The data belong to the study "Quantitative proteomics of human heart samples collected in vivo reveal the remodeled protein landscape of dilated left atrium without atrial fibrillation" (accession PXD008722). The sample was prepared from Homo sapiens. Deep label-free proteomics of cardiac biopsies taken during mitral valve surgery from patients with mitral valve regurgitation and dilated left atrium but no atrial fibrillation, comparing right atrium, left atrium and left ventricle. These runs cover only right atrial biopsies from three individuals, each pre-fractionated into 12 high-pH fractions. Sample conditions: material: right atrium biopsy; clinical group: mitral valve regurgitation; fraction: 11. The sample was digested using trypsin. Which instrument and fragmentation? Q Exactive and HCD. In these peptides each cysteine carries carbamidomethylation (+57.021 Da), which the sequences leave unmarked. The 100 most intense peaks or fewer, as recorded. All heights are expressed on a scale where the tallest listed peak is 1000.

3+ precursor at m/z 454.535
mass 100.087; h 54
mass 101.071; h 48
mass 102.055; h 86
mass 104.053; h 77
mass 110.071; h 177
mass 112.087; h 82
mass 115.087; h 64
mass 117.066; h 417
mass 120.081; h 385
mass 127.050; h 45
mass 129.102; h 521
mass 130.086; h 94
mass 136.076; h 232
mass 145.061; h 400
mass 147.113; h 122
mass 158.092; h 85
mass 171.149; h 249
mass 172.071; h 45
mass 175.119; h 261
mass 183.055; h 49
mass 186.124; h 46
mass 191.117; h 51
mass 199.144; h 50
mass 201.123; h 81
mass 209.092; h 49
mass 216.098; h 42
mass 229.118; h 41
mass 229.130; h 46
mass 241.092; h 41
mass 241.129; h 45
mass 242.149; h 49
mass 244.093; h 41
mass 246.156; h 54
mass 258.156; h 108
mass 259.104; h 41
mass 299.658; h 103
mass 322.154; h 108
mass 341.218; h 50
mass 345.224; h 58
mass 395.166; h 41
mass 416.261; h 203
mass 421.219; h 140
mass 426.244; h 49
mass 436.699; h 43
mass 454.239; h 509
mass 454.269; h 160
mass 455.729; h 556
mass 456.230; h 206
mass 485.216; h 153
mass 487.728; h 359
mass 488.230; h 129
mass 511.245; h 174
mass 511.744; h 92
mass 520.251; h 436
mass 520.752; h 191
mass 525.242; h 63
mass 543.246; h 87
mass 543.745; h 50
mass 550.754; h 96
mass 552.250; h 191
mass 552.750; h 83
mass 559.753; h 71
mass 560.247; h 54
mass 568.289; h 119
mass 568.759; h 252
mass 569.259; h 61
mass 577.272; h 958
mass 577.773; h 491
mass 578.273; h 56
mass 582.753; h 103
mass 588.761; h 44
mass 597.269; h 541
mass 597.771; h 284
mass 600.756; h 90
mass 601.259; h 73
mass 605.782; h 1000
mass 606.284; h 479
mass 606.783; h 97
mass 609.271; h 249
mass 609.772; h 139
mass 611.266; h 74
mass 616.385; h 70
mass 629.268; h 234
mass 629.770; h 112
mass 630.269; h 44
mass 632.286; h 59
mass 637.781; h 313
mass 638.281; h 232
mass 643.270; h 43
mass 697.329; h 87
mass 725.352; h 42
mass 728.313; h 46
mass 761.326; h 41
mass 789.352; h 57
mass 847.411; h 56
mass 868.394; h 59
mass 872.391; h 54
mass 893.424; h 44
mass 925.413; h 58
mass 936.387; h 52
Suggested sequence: SGNEGREFYM(+15.99)R
Reliability: firm
Alternative assignments: none
Mods: oxidation on M10
Monoisotopic mass: 1360.5830 Da
Bond coverage: 9 of 10
Protein: Fibulin-5 (FBLN5, Q9UBX5)
Protein positions: 385-395
Observed mass: 1360.583 Da
Residues the ladder does not order: G5-R6
Peak annotations: 175.12 -> y1; 322.15 -> y2; 485.22 -> y3; 632.29 -> y4; 761.33 -> y5; 487.73 -> y7 2+; 552.25 -> y8 2+; 609.27 -> y9 2+; 637.78 -> y10 2+; 145.06 -> b2; 259.10 -> b3; 158.09 -> y1-NH3; 258.16 -> y2-CH4SO; 421.22 -> y3-CH4SO; 568.29 -> y4-CH4SO; 697.33 -> y5-CH4SO; 455.73 -> y7-CH4SO 2+; 520.25 -> y8-CH4SO 2+; 543.25 -> y8-H2O 2+; 577.27 -> y9-CH4SO 2+; 600.76 -> y9-NH3 2+; 605.78 -> y10-CH4SO 2+; 629.27 -> y10-NH3 2+; 127.05 -> b2-H2O; 241.09 -> b3-H2O; 117.07 -> a2; 102.06 -> imm E; 104.05 -> imm M; 112.09 -> imm R-NH3; 120.08 -> imm F; 136.08 -> imm Y; 456.23 -> y7-CH4SO 2+ iso1; 488.23 -> y7 2+ iso1; 520.75 -> y8-CH4SO 2+ iso1; 543.75 -> y8-H2O 2+ iso1; 552.75 -> y8 2+ iso1; 577.77 -> y9-CH4SO 2+ iso1; 578.27 -> y9-CH4SO 2+ iso2; 601.26 -> y9-NH3 2+ iso1; 606.28 -> y10-CH4SO 2+ iso1; 606.78 -> y10-CH4SO 2+ iso2; 609.77 -> y9 2+ iso1; 629.77 -> y10-NH3 2+ iso1; 630.27 -> y10-NH3 2+ iso2; 638.28 -> y10 2+ iso1